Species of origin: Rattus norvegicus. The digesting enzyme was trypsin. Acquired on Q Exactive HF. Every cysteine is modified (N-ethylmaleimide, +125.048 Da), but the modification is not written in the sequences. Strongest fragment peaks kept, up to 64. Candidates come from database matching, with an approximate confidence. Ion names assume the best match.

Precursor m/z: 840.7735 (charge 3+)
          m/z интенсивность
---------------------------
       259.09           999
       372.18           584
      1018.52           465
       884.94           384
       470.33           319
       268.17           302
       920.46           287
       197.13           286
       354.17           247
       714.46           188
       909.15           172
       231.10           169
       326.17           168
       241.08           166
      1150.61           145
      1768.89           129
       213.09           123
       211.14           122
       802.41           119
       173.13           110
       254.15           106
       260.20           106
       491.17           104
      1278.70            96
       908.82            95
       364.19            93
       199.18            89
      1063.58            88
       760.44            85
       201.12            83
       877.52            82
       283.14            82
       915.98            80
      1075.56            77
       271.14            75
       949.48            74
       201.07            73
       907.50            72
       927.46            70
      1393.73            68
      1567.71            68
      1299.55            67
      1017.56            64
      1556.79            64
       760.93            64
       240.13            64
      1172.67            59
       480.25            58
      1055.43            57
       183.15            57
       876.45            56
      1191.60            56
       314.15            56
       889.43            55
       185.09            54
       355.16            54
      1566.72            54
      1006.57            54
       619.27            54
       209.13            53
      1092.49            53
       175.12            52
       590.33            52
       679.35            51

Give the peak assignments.
260.20 -> y2 +IK; 470.33 -> y4 +PL; 714.46 -> y6 +PF; 877.52 -> y7 +Y; 1006.57 -> y8 +E; 1063.58 -> y9 +G; 1150.61 -> y10 +S; 1278.70 -> y11 +K; 1393.73 -> y12 +D; 1556.79 -> y13 +Y; 1768.89 -> y15 +PD; 884.94 -> y15++; 920.46 -> y16++ +A; 1018.52 -> y18++ +PV; 259.09 -> b2 +EE; 372.18 -> b3 +I; 241.08 -> b2-H2O; 354.17 -> b3-H2O; 231.10 -> a2; 183.15 -> internal IP-CO; 185.09 -> internal PD-CO; 197.13 -> internal PV; 211.14 -> internal IP; 213.09 -> internal PD; 268.17 -> internal PVA; 491.17 -> internal PDYD

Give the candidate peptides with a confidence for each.
EEIIPVAPDYDKSGEYPFPLIK, 90%

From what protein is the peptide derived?
Medium-chain specific acyl-CoA dehydrogenase, mitochondrial (Acadm, P08503), residues 58 to 79.

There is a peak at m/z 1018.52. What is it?
The peak at m/z 1018.52 is y18++: the last 18 residues (PVAPDYDKSGEYPFPLIK), charge 2+.